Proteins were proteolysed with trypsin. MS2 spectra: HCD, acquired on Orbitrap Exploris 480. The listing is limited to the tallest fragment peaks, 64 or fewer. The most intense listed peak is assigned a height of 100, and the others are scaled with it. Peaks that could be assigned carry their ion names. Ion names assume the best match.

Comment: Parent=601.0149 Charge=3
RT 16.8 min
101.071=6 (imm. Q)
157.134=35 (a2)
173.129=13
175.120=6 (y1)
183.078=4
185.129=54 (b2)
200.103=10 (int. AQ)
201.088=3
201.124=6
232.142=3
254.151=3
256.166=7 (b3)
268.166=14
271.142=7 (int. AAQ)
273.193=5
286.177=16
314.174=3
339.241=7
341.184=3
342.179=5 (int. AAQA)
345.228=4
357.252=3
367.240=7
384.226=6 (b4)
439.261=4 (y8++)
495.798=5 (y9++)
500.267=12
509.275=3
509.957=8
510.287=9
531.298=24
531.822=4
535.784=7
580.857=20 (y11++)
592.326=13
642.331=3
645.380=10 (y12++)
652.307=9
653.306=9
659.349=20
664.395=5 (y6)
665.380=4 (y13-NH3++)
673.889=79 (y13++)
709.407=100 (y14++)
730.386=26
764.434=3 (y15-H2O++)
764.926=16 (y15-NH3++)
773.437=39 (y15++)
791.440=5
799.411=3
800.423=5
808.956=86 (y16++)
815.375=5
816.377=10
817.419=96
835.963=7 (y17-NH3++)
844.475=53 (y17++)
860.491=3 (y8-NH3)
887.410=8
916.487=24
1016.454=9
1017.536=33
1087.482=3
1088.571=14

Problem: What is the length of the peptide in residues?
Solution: Number of residues: 18.

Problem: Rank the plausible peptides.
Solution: IAAQAGEVALGRPHALAR
Certainty: 99%
Probable co-eluting peptide: IATVSAQGELGR (2+, m/z 601.33): 232.142 (y2), 286.177 (b3), 345.228 (y3), 659.349 (y6), 730.386 (y7), 817.419 (y8), 916.487 (y9), 1017.536 (y10), 1088.571 (y11)